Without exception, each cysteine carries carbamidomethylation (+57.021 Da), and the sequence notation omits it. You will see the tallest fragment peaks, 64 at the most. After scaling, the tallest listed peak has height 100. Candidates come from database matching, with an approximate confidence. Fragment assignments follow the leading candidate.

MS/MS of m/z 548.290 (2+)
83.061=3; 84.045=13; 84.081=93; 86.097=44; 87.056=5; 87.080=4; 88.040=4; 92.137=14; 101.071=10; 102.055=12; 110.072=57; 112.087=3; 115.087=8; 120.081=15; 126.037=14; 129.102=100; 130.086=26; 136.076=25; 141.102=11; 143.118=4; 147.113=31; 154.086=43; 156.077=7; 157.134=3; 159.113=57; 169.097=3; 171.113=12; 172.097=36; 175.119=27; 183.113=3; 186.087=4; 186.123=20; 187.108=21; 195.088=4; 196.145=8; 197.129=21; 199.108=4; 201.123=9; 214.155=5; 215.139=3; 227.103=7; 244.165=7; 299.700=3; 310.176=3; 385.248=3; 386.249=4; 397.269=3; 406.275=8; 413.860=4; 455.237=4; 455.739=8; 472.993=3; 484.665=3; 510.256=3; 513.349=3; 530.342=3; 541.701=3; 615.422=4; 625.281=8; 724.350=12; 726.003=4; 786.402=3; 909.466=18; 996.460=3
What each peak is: 147.113 y1 | 310.176 y2 | 510.256 y4 | 625.281 y5 | 724.350 y6 | 909.466 y8 | 455.237 y8++ | 187.108 b2 | 786.402 b8 | 129.102 y1-H2O | 130.086 y1-NH3 | 169.097 b2-H2O | 159.113 a2 | 84.045 E-H2O immonium | 84.081 K-NH3 immonium | 88.040 D immonium | 102.055 E immonium | 136.076 Y immonium
Peptide candidates:
1. SVGKVDEAYK [near certain]
Calculated mass: 1094.5608 Da; Intensity explained: 48%; Backbone bonds with an ion: 6 of 9; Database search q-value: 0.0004; Protein match: Small ribosomal subunit protein uS2 (rpsB, A0AAQ2UBM2); Position in protein: 46-55; Residues whose order the peaks leave open: S1-V2, G3-K4, E7-A8

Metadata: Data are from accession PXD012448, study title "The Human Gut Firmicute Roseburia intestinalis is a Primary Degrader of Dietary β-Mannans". This sample is of Roseburia intestinalis L1-82 origin. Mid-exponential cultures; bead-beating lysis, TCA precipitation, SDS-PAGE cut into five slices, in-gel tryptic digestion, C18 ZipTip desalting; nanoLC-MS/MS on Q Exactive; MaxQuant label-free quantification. Digested with trypsin. Instrument and fragmentation method: Q Exactive, HCD.